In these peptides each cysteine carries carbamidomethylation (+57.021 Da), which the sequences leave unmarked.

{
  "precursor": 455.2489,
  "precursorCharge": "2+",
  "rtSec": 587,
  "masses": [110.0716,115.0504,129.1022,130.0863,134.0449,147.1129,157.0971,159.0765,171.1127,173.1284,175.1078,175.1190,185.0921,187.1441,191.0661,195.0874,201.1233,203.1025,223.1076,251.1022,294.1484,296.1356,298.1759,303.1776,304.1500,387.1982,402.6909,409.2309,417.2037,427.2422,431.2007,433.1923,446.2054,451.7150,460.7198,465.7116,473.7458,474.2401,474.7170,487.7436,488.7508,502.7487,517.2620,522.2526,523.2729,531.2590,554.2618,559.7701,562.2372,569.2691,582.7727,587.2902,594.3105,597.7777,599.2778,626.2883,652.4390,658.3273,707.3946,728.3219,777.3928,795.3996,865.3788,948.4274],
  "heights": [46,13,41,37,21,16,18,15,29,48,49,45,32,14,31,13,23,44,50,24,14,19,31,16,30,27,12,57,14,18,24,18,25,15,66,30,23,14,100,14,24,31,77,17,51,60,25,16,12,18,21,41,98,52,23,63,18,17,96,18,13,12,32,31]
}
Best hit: TTLANPHR
Conf.: confident, 99%
Could also be: none in contention
Molecular formula: C38H64N14O12; Calculated mass: 908.4828 Da; Bonds covered: 5 of 7; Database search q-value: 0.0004; Taxon: Phaffia rhodozyma; Neutral mass: 908.483 Da; Stretches of unproven order: P6-H7
Annotation:
ion	m/z
imm H	110.0716
a2	175.1078
y1	175.1190
b2-H2O	185.0921
b2	203.1025
b3-H2O	298.1759
y3	409.2309
y4	523.2729
y5	594.3105
y6	707.3946

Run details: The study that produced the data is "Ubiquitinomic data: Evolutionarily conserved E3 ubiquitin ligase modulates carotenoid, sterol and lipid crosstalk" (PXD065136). Sample organism: Phaffia rhodozyma. The sample: strain: CBS 6938; material: cells; time: 12 h culture; extract: K-ε-GG ubiquitin remnant peptide enrichment. Peptides were generated by digestion with trypsin. Fragmentation was carried out by HCD, with Q Exactive HF-X as the instrument.